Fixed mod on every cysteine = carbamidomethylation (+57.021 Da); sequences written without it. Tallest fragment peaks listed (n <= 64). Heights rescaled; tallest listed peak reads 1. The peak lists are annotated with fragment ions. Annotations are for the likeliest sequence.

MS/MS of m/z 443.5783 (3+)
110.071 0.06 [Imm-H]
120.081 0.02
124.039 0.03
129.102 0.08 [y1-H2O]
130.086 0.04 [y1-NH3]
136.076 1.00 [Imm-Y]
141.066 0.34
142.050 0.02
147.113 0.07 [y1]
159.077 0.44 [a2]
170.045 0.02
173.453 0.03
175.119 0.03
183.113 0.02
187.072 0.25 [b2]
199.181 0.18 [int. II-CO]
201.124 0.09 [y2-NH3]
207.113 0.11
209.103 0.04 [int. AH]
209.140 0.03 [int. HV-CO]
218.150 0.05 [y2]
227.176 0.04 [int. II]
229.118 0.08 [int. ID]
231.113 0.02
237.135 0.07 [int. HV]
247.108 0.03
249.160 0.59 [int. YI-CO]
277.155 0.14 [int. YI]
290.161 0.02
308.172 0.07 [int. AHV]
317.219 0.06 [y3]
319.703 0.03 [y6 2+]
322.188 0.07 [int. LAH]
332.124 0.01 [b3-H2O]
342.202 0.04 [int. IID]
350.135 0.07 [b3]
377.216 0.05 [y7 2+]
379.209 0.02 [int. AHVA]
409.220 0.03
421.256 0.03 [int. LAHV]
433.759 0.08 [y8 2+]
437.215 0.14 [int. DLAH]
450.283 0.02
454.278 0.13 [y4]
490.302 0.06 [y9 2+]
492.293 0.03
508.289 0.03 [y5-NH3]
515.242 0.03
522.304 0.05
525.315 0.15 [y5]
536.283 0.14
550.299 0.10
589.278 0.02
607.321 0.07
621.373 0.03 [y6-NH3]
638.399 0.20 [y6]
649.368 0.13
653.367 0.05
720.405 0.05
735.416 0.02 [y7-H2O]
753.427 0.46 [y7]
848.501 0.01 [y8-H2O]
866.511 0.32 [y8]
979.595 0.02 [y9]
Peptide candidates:
  GEYIIDLAHVAK, very strong
Chemical formula: C61H97N15O18
Calculated mass: 1327.7136 Da
Backbone bonds with an ion: 10 of 11
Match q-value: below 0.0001
Protein: Arginine--tRNA ligase (argS, A0AA86AJU2)
Protein positions: 185-196
Taxon: Sulfurospirillum multivorans
Neutral mass: 1327.713 Da
Residues whose order the peaks leave open: G1-E2

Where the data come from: The study covers Sulfurospirillum multivorans and Sulfurospirillum cavolei NBRC 109482. Conditions of this sample: material: cells; extract: crude extract, short SDS gel cleanup. Enzyme used for proteolysis: trypsin. Spectra were recorded on Orbitrap Fusion using HCD fragmentation.